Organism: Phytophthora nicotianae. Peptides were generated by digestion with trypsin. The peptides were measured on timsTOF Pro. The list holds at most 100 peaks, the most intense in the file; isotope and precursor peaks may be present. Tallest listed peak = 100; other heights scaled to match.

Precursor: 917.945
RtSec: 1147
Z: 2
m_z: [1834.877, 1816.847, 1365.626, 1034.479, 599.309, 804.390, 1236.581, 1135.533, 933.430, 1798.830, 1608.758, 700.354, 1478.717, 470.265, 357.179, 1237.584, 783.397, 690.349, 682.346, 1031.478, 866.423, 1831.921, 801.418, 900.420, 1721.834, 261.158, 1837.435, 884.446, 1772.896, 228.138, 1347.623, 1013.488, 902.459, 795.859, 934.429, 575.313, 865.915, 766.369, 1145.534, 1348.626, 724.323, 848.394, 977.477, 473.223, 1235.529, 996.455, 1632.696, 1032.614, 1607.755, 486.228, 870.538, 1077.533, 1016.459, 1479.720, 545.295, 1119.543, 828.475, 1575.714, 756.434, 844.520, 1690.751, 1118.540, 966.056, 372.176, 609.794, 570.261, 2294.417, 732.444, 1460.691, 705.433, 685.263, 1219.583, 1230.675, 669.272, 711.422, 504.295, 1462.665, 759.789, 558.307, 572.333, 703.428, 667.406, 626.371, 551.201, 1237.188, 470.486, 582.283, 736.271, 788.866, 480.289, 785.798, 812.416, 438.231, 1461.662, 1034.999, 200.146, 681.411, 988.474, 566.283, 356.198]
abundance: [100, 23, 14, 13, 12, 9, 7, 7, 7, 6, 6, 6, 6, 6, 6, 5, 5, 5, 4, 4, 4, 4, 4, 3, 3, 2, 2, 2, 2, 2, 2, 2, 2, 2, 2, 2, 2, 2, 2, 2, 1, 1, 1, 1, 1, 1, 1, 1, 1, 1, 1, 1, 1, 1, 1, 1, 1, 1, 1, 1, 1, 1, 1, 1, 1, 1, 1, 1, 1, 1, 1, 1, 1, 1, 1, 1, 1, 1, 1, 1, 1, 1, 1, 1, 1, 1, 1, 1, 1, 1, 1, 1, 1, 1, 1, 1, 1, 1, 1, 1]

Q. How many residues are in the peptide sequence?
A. 16 residues.

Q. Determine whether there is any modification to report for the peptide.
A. Yes, it has deamidation on Q3.

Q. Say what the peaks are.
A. 261.158 -> y2 +NK | 575.313 -> y5 +SNI | 690.349 -> y6 +D | 804.390 -> y7 +N | 933.430 -> y8 +E | 1034.479 -> y9 +T | 1135.533 -> y10 +T | 1236.581 -> y11 +T | 1365.626 -> y12 +E | 1478.717 -> y13 +I | 1607.755 -> y14 +Q[Deamidated] | 228.138 -> b2 +NL | 357.179 -> b3 +Q[Deamidated] | 470.265 -> b4 +I | 599.309 -> b5 +E | 700.354 -> b6 +T | 801.418 -> b7 +T | 902.459 -> b8 +T | 1145.534 -> b10 +EN | 1461.662 -> b13 +DSN | 1016.459 -> y9-H2O | 609.794 -> y11-H2O++ | 1347.623 -> y12-H2O | 1460.691 -> y13-H2O | 795.859 -> y14-NH3++ | 582.283 -> b5-NH3 | 682.346 -> b6-H2O | 783.397 -> b7-H2O | 884.446 -> b8-H2O | 1013.488 -> b9-H2O | 1834.877 -> precursor | 934.429 -> y8 isotope | 1237.584 -> y11 isotope | 1348.626 -> y12-H2O isotope | 1462.665 -> b13 isotope | 1479.720 -> y13 isotope

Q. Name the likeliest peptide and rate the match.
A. NLQ[Deamidated]IETTTENDSNINK - high; alternatively N[Deamidated]LQIETTTENDSNINK - very low

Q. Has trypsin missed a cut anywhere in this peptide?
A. Zero missed sites.

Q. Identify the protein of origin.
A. Cytochrome c oxidase subunit 3 (AM587_10002281, A0A0W8CRM2), residues 11 to 26 (not unique: other genes encoding it, 1).